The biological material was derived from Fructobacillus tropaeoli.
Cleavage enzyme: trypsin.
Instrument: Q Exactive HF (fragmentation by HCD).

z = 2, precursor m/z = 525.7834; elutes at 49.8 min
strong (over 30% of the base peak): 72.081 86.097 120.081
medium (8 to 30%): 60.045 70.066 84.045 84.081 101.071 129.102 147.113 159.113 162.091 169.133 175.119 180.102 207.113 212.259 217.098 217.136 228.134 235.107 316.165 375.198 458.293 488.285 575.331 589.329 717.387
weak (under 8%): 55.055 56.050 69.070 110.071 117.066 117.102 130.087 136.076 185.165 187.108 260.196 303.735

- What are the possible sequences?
  * FSVQTLAER [99%]

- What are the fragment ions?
  60.045	Imm-S
72.081	Imm-V
84.045	Imm-E-H2O
86.097	Imm-L/I
101.071	Imm-Q
120.081	Imm-F
159.113	int. SV-CO
175.119	y1
187.108	int. SV
207.113	a2
217.098	b2-H2O
228.134	int. VQ
235.107	b2
316.165	b3-H2O
375.198	y3
488.285	y4
589.329	y5
717.387	y6